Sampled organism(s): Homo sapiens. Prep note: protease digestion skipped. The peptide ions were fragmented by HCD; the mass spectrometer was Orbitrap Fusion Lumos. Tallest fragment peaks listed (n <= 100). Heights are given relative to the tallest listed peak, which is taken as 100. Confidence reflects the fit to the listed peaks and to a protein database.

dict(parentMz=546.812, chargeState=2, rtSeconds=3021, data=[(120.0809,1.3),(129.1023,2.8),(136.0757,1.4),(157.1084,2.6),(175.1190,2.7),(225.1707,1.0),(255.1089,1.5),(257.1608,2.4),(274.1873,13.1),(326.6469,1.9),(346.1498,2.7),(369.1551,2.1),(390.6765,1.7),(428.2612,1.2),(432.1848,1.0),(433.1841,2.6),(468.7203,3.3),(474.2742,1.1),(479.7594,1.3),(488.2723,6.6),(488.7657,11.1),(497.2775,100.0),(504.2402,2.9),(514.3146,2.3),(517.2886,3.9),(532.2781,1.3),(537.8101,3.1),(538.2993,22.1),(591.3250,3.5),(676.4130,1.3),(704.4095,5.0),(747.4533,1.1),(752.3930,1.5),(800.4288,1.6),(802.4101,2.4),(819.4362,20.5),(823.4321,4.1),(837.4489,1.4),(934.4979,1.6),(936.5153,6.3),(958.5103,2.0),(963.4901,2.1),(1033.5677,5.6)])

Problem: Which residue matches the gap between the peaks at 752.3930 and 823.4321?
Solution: Subtraction gives 71.0391, which matches the residue mass of alanine (A) (71.0371).

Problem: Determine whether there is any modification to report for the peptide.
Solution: The answer is no.

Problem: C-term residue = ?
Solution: Residue: valine (V).

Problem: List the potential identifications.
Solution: RLASYLDRV, 0.99

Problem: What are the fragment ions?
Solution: 136.0757 -> imm. Y, 257.1608 -> y2-NH3, 274.1873 -> y2, 428.2612 -> b4, 479.7594 -> b8-NH3++, 488.2723 -> b8++, 537.8101 -> prec-H2O++, 538.2993 -> prec-NH3++, 591.3250 -> b5, 676.4130 -> a6, 704.4095 -> b6, 752.3930 -> y6, 802.4101 -> b7-NH3, 819.4362 -> b7, 823.4321 -> y7, 936.5153 -> y8, 958.5103 -> b8-NH3

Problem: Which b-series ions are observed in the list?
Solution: b4, b5, b6, b7 and b8.

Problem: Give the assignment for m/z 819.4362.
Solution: Assignment for m/z 819.4362: b7, i.e. the first 7 residues (RLASYLD), charge 1+.

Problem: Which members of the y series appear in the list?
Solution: y2, y6, y7 and y8.

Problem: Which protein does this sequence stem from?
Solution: Keratin, type I cytoskeletal 18 (KRT18, P05783), residues 90 to 98.